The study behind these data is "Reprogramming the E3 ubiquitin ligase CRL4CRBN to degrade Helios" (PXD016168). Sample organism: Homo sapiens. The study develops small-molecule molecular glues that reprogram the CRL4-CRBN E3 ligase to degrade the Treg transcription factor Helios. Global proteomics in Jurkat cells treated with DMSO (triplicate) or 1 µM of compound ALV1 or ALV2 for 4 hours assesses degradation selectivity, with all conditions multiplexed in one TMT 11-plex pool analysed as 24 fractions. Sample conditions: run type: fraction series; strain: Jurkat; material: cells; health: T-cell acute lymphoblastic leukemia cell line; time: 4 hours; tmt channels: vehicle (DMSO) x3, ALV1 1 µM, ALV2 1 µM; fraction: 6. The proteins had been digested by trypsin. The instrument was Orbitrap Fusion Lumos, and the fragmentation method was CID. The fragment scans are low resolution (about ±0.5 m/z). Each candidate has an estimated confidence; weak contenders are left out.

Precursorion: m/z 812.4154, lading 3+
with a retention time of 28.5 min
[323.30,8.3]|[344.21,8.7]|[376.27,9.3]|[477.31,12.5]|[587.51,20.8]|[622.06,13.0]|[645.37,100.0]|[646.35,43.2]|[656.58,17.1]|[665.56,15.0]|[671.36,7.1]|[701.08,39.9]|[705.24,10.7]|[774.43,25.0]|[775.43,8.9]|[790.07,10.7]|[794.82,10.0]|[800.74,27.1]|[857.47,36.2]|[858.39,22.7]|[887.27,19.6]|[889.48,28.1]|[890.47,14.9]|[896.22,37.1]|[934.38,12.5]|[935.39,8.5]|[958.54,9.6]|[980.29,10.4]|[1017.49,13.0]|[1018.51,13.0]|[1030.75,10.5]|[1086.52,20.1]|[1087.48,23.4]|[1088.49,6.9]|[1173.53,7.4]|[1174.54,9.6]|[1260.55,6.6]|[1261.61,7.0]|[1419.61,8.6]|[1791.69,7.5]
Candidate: [+229.1629]-NPETSVTQSSSAQDEPATK[+229.1629] (99%)
PTMs: a TMT 6/10/11-plex tag on the N-terminus and a TMT 6/10/11-plex tag on K19
Monoisotopic mass: 2434.2229 Da
Precursor mass error: +0.6 ppm
Explained intensity: 75%
Cleavages seen: 13 of 18
From protein: Pre-mRNA-splicing factor CWC22 homolog (CWC22, Q9HCG8)
Location: 98-116
Taxon: Homo sapiens
Peaks accounted for:
[323.30,8.3] y4 2+|[344.21,8.7] b1|[376.27,9.3] y1|[477.31,12.5] y2|[587.51,20.8] b9 2+|[622.06,13.0] b10-H2O 2+|[645.37,100.0] y4|[646.35,43.2] y4 13C|[656.58,17.1] unassigned|[665.56,15.0] b11-H2O 2+|[671.36,7.1] b4|[701.08,39.9] b12-H2O 2+|[705.24,10.7] unassigned|[774.43,25.0] y5|[775.43,8.9] y5 13C|[790.07,10.7] y13 2+|[794.82,10.0] unassigned|[800.74,27.1] unassigned|[857.47,36.2] b6|[858.39,22.7] b6 13C|[887.27,19.6] unassigned|[889.48,28.1] y6|[890.47,14.9] y6 13C|[896.22,37.1] b15 2+|[934.38,12.5] unassigned|[935.39,8.5] unassigned|[958.54,9.6] b7|[980.29,10.4] b17 2+|[1017.49,13.0] y7|[1018.51,13.0] unassigned|[1030.75,10.5] b18 2+|[1086.52,20.1] b8|[1087.48,23.4] unassigned|[1088.49,6.9] unassigned|[1173.53,7.4] b9|[1174.54,9.6] unassigned|[1260.55,6.6] b10|[1261.61,7.0] unassigned|[1419.61,8.6] unassigned|[1791.69,7.5] unassigned